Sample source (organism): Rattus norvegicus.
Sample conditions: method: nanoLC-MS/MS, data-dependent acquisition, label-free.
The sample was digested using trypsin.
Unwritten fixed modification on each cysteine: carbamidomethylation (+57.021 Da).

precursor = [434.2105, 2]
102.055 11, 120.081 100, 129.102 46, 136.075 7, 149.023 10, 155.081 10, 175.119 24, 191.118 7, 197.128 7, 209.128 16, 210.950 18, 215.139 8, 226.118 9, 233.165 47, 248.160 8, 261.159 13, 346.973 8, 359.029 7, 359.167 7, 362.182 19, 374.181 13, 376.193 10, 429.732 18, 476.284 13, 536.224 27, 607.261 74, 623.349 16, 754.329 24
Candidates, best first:
1) LFACSNR - 0.99
Modified residues: only the fixed ones
Chemical formula: C36H58N12O11S
Mass error: -0.5 ppm
Matched intensity: 56%
Backbone bonds with an ion: 5 of 6
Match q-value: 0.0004
Species: Rattus norvegicus
Precursor neutral mass: 866.406 Da
Identified fragments: immonium F = 120.081 | y1 = 175.119 | a2 = 233.165 | b2 = 261.159 | y3-NH3 = 359.167 | y3 = 376.193 | y4 = 536.224 | y5 = 607.261 | y6 = 754.329